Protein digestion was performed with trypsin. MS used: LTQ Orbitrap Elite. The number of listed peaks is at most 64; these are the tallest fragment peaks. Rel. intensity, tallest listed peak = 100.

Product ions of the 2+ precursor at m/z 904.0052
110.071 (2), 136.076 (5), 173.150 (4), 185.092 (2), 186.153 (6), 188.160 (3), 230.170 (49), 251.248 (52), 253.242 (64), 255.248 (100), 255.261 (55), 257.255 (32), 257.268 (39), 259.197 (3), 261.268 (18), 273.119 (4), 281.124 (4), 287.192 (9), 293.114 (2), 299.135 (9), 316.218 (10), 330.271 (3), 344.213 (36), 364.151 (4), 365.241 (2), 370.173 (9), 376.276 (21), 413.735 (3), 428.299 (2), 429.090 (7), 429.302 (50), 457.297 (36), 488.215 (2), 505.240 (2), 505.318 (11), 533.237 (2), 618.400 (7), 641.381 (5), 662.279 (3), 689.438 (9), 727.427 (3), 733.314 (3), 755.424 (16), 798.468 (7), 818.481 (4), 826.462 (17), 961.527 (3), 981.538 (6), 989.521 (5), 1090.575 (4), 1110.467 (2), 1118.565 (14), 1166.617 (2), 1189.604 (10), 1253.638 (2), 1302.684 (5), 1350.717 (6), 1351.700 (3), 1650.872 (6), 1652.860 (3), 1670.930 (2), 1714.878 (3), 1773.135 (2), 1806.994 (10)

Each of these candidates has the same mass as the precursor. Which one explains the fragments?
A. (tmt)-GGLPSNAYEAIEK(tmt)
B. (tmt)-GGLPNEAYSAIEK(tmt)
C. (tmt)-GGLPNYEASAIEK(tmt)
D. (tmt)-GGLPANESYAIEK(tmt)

A fits best. In terms of matched b and y ions, the counts are 18 for A, 12 for B, 12 for C and 12 for D.

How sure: 99%
Fragment annotation:
  376.28 y1
  505.32 y2
  618.40 y3
  689.44 y4
  818.48 y5
  981.54 y6
  1166.62 y8
  1350.72 y10
  287.19 b1
  344.21 b2
  457.30 b3
  641.38 b5
  755.42 b6
  826.46 b7
  989.52 b8
  1118.57 b9
  1189.60 b10
  1302.68 b11
  259.20 a1
  316.22 a2
  429.30 a3
  727.43 a6
  798.47 a7
  961.53 a8
  1090.58 a9
  1806.99 precursor
  273.12 internal SNA
  281.12 internal PSN-H2O
  299.14 internal PSN
  364.15 internal AYE
  370.17 internal PSNA
  533.24 internal PSNAY
  662.28 internal PSNAYE
  136.08 Y immonium
  230.17 whole tag